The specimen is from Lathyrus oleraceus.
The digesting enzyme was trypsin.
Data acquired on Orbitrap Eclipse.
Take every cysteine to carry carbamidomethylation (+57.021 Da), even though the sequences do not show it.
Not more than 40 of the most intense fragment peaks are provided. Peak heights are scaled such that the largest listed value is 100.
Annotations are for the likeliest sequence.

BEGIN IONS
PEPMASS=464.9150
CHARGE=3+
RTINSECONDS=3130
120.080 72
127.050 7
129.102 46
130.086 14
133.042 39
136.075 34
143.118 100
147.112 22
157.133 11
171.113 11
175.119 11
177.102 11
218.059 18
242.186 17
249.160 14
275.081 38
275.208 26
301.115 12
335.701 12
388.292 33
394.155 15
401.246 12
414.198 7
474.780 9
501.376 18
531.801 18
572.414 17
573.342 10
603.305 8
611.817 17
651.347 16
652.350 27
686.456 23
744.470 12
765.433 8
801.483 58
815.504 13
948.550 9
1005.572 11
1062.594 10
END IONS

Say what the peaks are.
143.118,a2
120.080,immonium F
801.483,y7
129.102,y1-H2O
133.042,immonium C(cam)
275.081,int(CGG)
388.292,y3
275.208,y2
686.456,y6
147.112,y1
501.376,y4
218.059,int(CG)
531.801,y10++
611.817,y11++
242.186,int(LK)
572.414,y5
130.086,y1-NH3
301.115,int(N[Deamidated]NA)
401.246,y7++
171.113,b2
1005.572,y9
1062.594,y10
474.780,y8++
948.550,y8
603.305,y11-NH3++
414.198,int(N[Deamidated]NAI)

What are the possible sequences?
GLCGGFN[Deamidated]NAILKK
Probability correct: 0.98